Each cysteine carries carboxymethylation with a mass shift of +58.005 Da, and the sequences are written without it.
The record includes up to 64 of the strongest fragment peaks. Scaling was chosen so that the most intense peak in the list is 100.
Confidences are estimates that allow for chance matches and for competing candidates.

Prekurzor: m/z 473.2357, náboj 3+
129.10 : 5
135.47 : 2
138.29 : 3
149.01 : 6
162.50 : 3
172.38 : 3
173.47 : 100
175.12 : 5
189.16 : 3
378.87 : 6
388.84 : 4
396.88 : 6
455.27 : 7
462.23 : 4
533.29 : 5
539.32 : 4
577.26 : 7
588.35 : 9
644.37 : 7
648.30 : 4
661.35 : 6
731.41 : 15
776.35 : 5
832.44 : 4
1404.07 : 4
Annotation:
y1 +R: 175.12
y4 +EAS: 462.23
y5 +D: 577.26
y6 +A: 648.30
y8 +GA: 776.35
Hits: {"AQSELLGAADEASR": "90%"}
Modified residues: none; Intensity explained: 11%; Order not shown by the fragments: A1-L6, G7-A8, E11-S13

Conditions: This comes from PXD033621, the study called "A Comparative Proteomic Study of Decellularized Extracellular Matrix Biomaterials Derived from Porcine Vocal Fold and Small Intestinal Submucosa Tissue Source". The material is from Sus scrofa. Sample details: material: vocal fold; treatment: native (not decellularized). Protease: trypsin. For these measurements the instrument was Orbitrap Fusion.